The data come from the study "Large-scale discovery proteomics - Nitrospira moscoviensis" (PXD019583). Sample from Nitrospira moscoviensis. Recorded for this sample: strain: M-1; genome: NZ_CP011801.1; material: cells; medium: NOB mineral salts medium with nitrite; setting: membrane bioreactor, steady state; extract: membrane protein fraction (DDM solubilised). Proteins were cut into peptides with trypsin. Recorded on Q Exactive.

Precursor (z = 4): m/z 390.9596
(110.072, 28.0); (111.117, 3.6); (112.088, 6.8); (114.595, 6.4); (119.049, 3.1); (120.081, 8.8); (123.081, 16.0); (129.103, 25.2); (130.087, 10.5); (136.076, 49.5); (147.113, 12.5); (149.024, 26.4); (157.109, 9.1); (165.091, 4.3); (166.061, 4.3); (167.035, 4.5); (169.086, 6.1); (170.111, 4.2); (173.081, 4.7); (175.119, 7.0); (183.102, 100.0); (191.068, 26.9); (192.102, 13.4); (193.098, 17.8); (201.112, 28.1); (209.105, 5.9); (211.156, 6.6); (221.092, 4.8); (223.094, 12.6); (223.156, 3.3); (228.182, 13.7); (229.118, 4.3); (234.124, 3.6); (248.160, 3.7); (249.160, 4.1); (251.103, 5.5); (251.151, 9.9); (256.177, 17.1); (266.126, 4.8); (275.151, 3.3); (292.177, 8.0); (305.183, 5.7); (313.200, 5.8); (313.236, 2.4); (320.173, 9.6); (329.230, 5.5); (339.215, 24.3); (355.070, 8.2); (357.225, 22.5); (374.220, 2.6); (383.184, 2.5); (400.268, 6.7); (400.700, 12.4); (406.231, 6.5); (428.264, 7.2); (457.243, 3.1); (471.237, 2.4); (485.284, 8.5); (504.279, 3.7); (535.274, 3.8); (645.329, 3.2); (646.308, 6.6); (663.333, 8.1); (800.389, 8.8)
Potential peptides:
- RVTAGYLHQETGTK [near certain]
PTMs: none
Mass error: +2.4 ppm
Backbone bonds with an ion: 12 of 13
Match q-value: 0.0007
Measured neutral mass: 1559.809 Da
Order not fixed by the main ion series: R1-V2
Peak labels: 110.072 is immonium H, 112.088 is immonium R-NH3, 129.103 is y1-H2O, 130.087 is y1-NH3, 136.076 is immonium Y, 147.113 is y1, 170.111 is b3-H2O²⁺, 228.182 is a2, 248.160 is y2, 256.177 is b2, 305.183 is y3, 329.230 is a3, 339.215 is b3-H2O, 357.225 is b3, 400.268 is a4, 400.700 is y7²⁺, 406.231 is y4, 428.264 is b4, 457.243 is y8²⁺, 471.237 is int. GYLH, 485.284 is b5, 535.274 is y5, 646.308 is y6-NH3, 663.333 is y6, 800.389 is y7